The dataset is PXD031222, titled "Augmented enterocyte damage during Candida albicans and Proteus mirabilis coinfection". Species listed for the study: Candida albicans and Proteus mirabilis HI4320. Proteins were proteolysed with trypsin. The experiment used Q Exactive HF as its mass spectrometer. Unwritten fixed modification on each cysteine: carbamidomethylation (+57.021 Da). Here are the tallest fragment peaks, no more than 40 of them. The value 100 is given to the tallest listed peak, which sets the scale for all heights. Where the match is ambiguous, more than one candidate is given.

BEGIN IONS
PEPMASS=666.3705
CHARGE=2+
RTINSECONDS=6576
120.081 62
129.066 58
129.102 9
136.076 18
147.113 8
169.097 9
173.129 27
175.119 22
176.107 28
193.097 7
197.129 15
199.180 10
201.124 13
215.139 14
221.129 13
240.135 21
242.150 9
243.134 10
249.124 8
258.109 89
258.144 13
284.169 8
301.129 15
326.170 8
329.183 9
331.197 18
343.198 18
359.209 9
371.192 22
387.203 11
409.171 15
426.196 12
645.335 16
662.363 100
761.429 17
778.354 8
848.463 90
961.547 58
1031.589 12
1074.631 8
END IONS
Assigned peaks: 175.119 (y1), 662.363 (y6), 761.429 (y7), 848.463 (y8), 961.547 (y9), 1074.631 (y10), 129.066 (b2), 258.109 (b3), 371.192 (b4), 645.335 (y6-NH3), 343.198 (a4), 169.097 (int PA), 173.129 (int IS-CO), 197.129 (int VP), 201.124 (int IS), 215.139 (int EI-CO), 221.129 (int FT-CO), 240.135 (int PAA), 243.134 (int EI), 249.124 (int FT), 387.203 (int PAAF), 120.081 (imm(F))
Interpretation: GAEIISVPAAFTR (99%)
Molecular formula: C60H98N16O18 | Mass error: +1.5 ppm | Explained intensity: 76% | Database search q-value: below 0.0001 | Protein match: Carbon-nitrogen hydrolase (PMI3637, B4EX36) | Position in protein: 173-185 | Stretches of unproven order: G1-A2, P8-T12